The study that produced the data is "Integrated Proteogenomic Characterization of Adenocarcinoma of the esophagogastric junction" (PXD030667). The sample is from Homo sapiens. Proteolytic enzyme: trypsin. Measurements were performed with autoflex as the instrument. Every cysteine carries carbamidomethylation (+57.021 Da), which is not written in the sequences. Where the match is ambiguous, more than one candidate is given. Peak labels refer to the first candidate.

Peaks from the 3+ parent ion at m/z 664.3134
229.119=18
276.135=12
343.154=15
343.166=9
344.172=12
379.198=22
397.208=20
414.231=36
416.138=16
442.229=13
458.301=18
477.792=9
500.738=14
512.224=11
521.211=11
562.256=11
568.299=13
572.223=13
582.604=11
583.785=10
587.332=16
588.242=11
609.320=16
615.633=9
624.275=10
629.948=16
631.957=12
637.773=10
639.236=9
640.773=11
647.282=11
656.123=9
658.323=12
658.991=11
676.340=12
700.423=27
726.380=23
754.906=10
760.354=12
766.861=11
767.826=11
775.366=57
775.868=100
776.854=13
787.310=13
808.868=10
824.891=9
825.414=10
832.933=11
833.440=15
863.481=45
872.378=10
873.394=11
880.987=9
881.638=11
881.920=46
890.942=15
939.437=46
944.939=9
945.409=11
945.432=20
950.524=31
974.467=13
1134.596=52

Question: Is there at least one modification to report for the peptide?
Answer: Yes, this peptide has phosphorylation on T7.

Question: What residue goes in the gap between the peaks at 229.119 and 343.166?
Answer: Observed difference: 114.047. Matching residue: asparagine (N). Residue mass: 114.043.

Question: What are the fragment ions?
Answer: 229.119 [b2], 343.166 [b3], 414.231 [a4], 442.229 [b4], 458.301 [y4], 512.224 [b9-H2O^2], 587.332 [y5], 609.320 [y11-H3PO4^2], 658.323 [y11^2], 676.340 [b6], 700.423 [y6], 726.380 [y13-H3PO4^2], 766.861 [y13-NH3^2], 775.366 [y13^2], 775.868 [y13^2 13C], 808.868 [b14-H2O^2], 824.891 [y14^2], 825.414 [b15-H3PO4^2], 832.933 [y15-H3PO4^2], 833.440 [y15-H3PO4^2 13C], 863.481 [y7], 873.394 [y15-NH3^2], 881.920 [y15^2], 939.437 [y16^2], 950.524 [y8], 1134.596 [y10]

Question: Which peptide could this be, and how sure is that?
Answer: LDNVPHT[+79.9663]PSSYIETLPK
Confidence: 0.95

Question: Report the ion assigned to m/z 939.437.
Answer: Peak at m/z 939.437, assigned y16^2: the last 16 residues (DNVPHTPSSYIETLPK), charge 2+.

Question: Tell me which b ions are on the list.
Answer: b2, b3, b4 and b6.